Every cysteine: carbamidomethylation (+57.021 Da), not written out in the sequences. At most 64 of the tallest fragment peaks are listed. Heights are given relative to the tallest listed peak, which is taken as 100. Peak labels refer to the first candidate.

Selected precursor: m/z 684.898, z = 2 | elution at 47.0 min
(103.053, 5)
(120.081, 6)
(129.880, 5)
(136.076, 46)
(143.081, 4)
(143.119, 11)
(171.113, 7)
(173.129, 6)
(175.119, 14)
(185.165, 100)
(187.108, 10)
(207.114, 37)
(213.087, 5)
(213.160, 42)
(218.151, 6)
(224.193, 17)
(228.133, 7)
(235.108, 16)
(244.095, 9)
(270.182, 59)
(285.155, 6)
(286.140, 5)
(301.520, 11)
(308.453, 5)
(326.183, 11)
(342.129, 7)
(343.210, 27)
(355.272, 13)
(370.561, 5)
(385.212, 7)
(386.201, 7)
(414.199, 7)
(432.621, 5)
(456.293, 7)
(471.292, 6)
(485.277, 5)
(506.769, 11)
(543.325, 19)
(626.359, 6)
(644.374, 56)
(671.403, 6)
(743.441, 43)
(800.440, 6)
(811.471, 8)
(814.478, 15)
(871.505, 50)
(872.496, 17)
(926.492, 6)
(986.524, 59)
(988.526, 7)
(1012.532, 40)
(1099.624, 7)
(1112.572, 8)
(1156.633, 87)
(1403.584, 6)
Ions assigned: 175.12 is y1, 343.21 is y3, 456.29 is y4, 543.33 is y5, 644.37 is y6, 743.44 is y7, 814.48 is y8, 871.51 is y9, 986.52 is y10, 1156.63 is y12, 213.16 is b2, 270.18 is b3, 326.18 is y3-NH3, 185.17 is a2, 143.12 is GL-CO internal, 171.11 is GL internal, 228.13 is GAV internal, 244.10 is DGA internal, 286.14 is GLD internal, 385.21 is VGLD internal
Putative peptide: IVGLDGAVTSLPAR
Certainty: 0.99
Mods: none | Calculated monoisotopic mass: 1367.7773 Da | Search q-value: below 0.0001 | Residues the ladder does not order: I1-V2, P12-A13

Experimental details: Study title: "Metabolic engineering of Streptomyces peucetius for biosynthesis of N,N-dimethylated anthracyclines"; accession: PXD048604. The sample analysed here came from Streptomyces peucetius subsp. caesius. The proteins were cleaved with trypsin. MS/MS on Q Exactive HF, fragmentation by HCD.